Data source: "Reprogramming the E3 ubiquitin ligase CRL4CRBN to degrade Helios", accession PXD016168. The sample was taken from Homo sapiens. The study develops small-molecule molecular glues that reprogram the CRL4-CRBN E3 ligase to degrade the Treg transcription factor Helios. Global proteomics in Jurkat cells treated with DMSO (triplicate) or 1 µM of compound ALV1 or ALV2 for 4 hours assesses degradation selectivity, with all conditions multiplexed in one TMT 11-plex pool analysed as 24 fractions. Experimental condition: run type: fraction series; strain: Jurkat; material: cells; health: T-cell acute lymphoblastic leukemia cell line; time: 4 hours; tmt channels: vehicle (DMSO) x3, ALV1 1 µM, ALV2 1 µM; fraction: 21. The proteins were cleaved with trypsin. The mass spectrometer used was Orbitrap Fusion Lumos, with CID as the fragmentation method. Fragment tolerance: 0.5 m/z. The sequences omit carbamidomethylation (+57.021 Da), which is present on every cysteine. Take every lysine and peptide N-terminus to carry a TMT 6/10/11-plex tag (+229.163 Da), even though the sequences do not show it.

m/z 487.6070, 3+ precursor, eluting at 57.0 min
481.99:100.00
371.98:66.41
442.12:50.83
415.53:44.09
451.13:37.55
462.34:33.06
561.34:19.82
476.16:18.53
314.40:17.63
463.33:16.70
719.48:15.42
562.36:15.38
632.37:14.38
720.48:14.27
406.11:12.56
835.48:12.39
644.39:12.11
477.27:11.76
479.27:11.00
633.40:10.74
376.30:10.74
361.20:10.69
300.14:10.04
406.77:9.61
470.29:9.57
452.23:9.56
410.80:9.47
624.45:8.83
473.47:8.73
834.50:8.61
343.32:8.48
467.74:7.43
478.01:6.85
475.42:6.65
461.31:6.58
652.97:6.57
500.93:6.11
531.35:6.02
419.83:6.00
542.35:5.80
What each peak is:
314.40,b3^2
343.32,b1
361.20,y3
371.98,b4^2
415.53,b5^2
451.13,b6^2
462.34,y4 or a2
481.99,p-H2O^3
561.34,y5
632.37,y6
719.48,y7
834.50,y8
Potential peptides:
1. LFHDSAVTSVR (very high)
Modifications: only the fixed ones
Formula: C62[13C]4H106N17[15N]O19
Calculated monoisotopic mass: 1459.7986 Da
Explained intensity: 54%
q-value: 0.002
Protein match: DDB1- and CUL4-associated factor 4 (DCAF4, Q8WV16)
Residues: 367-377
Protein's organism: Homo sapiens
Precursor neutral mass: 1459.799 Da